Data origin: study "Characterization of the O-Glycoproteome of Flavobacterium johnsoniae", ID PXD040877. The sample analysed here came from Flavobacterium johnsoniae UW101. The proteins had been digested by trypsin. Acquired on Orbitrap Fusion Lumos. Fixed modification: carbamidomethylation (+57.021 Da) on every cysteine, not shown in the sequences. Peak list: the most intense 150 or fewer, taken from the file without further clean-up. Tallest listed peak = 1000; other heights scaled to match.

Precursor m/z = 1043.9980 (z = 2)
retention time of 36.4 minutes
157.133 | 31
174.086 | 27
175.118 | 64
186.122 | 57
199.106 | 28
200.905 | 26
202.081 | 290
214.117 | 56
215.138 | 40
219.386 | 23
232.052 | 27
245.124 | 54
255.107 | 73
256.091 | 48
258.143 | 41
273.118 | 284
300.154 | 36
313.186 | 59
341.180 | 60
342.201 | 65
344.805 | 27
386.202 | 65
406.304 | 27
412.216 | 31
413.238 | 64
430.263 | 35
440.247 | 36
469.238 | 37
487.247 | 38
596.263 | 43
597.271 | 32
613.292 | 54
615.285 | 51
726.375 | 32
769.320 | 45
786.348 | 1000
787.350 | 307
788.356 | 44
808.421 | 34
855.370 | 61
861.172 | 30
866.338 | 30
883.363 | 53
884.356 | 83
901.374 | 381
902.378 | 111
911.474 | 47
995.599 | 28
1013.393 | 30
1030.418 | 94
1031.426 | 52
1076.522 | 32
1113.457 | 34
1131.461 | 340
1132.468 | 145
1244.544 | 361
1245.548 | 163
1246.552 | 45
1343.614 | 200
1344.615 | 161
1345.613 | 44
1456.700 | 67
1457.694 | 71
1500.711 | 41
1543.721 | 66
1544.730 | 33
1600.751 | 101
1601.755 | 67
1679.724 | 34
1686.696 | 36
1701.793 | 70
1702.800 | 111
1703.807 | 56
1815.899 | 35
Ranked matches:
1. NSALTGSLVITEN[Deamidated]GNYYNR (0.98)
Molecular formula: C89H139N25O33; Error: -7.3 ppm; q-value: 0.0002; Protein's organism: Flavobacterium johnsoniae; Neutral mass: 2085.981 Da; Order taken from the database: N1-S2, G14-N15, Y16-N18
Peak identities: 174.086 -> a2 | 175.118 -> y1 | 202.081 -> b2 | 215.138 -> internal-LT | 245.124 -> a3 | 255.107 -> b3-18 | 256.091 -> b3-17 | 258.143 -> internal-GSL | 273.118 -> b3 | 386.202 -> b4 | 469.238 -> b5-18 | 487.247 -> b5 | 597.271 -> y4-18 | 613.292 -> b7-18 | 615.285 -> y4 | 726.375 -> b8-18 | 769.320 -> y6-17 | 786.348 -> y6 | 787.350 -> y6 isotope | 788.356 -> y6 2nd isotope | 884.356 -> y7-17 | 901.374 -> y7 | 902.378 -> y7 isotope | 1013.393 -> y8-17 | 1030.418 -> y8 | 1031.426 -> y8 isotope | 1113.457 -> y9-18 | 1131.461 -> y9 | 1132.468 -> y9 isotope | 1244.544 -> y10 | 1245.548 -> y10 isotope | 1246.552 -> y10 2nd isotope | 1343.614 -> y11 | 1344.615 -> y11 isotope | 1345.613 -> y11 2nd isotope | 1456.700 -> y12 | 1457.694 -> y12 isotope | 1543.721 -> y13 | 1544.730 -> y13 isotope | 1600.751 -> y14 | 1601.755 -> y14 isotope | 1701.793 -> y15 | 1702.800 -> y15 isotope | 1703.807 -> y15 2nd isotope